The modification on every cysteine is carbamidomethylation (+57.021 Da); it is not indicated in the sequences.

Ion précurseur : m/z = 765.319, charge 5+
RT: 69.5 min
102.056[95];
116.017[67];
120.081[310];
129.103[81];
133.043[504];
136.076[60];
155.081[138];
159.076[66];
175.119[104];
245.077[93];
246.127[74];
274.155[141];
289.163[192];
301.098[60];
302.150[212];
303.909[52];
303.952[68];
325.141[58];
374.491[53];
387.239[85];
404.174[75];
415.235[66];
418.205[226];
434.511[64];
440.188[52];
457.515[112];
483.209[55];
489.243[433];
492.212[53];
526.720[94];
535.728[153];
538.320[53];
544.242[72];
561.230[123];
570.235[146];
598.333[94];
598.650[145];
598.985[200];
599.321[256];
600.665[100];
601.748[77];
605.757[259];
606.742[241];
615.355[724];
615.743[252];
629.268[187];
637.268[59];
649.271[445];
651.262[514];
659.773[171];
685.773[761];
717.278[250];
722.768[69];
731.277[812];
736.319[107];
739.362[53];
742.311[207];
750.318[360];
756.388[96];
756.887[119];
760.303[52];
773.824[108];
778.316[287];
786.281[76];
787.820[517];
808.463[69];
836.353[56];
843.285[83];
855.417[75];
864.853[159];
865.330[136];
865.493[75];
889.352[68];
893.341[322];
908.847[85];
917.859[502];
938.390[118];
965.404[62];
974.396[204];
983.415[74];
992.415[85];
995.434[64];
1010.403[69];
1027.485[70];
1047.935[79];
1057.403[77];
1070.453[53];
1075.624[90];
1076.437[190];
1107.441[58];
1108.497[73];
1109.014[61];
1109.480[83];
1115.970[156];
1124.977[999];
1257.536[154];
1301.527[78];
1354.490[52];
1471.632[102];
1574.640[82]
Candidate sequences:
1. CIHHGGSSFSCACLPGFIGTGHQCSDVDECAENR	99%
Modifications: only the fixed ones | Formula: C154H232N50O55S5 | Theoretical neutral mass: 3821.5498 Da | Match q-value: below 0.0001 | Residues whose order the peaks leave open: C1-S8, T20-Q23, C24-S25
Ions assigned:
- 175.119: y1 +R
- 289.163: y2 +N
- 418.205: y3 +E
- 489.243: y4 +A
- 649.271: y5 +C
- 325.141: y5^2
- 778.316: y6 +E
- 893.341: y7 +D
- 992.415: y8 +V
- 1107.441: y9 +D
- 1354.490: y11 +CS
- 889.352: y15^2
- 917.859: y16^2 +G
- 974.396: y17^2 +I
- 1047.935: y18^2 +F
- 1076.437: y19^2 +G
- 1124.977: y20^2 +P
- 750.318: y20^3
- 836.353: b8
- 983.415: b9 +F
- 492.212: b9^2
- 1070.453: b10 +S
- 535.728: b10^2
- 615.743: b11^2 +C
- 1301.527: b12 +A
- 651.262: b12^2
- 434.511: b12^3
- 731.277: b13^2 +C
- 1574.640: b14 +L
- 787.820: b14^2
- 864.853: b16^2 +PG
- 938.390: b17^2 +F
- 760.303: y6-H2O
- 908.847: y16-H2O^2
- 1115.970: y20-H2O^2
- 965.404: b9-H2O
- 483.209: b9-H2O^2
- 526.720: b10-H2O^2
- 606.742: b11-H2O^2
- 133.043: a1
- 246.127: a2
- 155.081: int(PG)
- 159.076: int(GT)
- 245.077: int(DE)
- 302.150: int(PGF)
- 415.235: int(LPGF)
- 102.056: immonium E
- 120.081: immonium F

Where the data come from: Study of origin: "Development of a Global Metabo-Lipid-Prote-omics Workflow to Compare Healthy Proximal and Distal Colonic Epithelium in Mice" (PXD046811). Species sampled: Mus musculus. Conditions of this sample: genotype: wild type; health: healthy. Proteolytic enzyme: trypsin. The fragmentation method was HCD, and the measurements were made on Q Exactive HF-X.